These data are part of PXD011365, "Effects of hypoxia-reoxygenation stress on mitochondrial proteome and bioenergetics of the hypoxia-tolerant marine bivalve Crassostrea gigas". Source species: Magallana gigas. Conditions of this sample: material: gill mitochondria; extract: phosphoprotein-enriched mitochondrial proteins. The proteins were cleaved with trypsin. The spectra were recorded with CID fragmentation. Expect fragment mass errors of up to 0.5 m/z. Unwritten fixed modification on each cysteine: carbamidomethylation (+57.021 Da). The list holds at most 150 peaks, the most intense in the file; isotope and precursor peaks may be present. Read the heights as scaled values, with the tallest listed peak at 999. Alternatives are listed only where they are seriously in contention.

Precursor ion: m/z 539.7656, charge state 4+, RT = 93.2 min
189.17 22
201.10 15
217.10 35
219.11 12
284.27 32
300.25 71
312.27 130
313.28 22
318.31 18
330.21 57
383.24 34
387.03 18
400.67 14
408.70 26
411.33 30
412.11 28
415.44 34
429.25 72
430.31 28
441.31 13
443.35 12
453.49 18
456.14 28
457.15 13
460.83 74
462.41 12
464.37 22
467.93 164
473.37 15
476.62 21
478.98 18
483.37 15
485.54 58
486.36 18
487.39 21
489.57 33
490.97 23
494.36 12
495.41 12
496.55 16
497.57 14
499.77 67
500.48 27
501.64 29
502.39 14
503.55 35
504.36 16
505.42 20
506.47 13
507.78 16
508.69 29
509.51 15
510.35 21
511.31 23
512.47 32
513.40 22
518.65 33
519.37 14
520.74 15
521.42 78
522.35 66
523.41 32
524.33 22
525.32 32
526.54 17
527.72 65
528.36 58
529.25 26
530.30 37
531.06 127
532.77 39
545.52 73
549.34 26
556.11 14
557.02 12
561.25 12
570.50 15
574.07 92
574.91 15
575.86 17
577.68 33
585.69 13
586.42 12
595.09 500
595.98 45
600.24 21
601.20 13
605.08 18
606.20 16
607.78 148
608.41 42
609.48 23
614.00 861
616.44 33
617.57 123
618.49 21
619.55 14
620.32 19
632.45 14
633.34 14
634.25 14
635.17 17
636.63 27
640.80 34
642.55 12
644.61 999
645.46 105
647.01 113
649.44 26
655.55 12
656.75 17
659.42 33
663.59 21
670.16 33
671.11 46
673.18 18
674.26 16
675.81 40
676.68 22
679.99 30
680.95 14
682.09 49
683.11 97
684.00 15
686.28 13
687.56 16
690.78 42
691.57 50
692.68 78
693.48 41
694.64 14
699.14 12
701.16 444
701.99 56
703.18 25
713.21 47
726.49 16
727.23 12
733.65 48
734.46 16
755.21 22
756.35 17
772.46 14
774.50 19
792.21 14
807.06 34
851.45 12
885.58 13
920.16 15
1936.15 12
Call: MSVPEFTMSPPHAVFVHSR, probability 99%
Modified residues: none; Precursor error: -0.5 ppm; Residues whose order the peaks leave open: M1-S2, P4-E5, P11-R19
Fragment assignments: y_9^2+ 525.32, y_10^2+ 574.07, y_11^2+ 617.57, y_12^2+ 683.11, y_13^2+ 733.65, y_14^2+ 807.06, y_16^3+ 614.00, y_17^3+ 647.01, y_8-H2O^2+ 467.93, y_16-H2O^3+ 607.78